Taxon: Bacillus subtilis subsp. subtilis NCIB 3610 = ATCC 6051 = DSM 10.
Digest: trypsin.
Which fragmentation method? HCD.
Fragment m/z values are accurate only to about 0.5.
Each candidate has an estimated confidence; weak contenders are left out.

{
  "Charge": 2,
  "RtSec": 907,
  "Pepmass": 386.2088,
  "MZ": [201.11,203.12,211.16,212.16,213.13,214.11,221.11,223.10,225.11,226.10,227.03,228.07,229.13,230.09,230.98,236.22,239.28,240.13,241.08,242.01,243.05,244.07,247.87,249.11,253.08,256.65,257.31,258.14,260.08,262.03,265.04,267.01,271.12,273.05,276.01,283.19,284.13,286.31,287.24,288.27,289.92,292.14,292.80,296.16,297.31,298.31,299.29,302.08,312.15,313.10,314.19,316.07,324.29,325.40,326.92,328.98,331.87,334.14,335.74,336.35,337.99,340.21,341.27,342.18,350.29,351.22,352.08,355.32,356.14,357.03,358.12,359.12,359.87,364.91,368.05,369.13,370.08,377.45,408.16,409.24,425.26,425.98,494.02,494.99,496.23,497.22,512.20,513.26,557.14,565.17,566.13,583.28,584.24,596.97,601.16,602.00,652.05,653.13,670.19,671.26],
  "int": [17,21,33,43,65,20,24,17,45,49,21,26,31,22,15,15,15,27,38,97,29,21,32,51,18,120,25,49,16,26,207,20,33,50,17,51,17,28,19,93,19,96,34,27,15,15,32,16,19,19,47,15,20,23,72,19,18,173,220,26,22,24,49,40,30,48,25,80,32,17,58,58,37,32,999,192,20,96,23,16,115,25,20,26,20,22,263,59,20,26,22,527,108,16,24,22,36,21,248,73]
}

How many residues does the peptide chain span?
A total of 7 residues.

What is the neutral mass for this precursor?
M = (m/z − 1.00728) × 2 = 770.403 Da.

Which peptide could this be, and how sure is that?
1. TSASHLR, almost certain, 99%

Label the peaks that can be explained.
b(3)-H2O at 242.01, y(4)^2 at 256.65, y(2)-NH3 at 271.12, y(2) at 288.27, y(5)^2 at 292.14, y(6)^2 at 335.74, p-H2O^2 at 377.45, y(3)-NH3 at 408.16, y(3) at 425.26, y(4) at 512.20, y(4) isotope at 513.26, y(5) at 583.28, y(5) isotope at 584.24, y(6) at 670.19, y(6) isotope at 671.26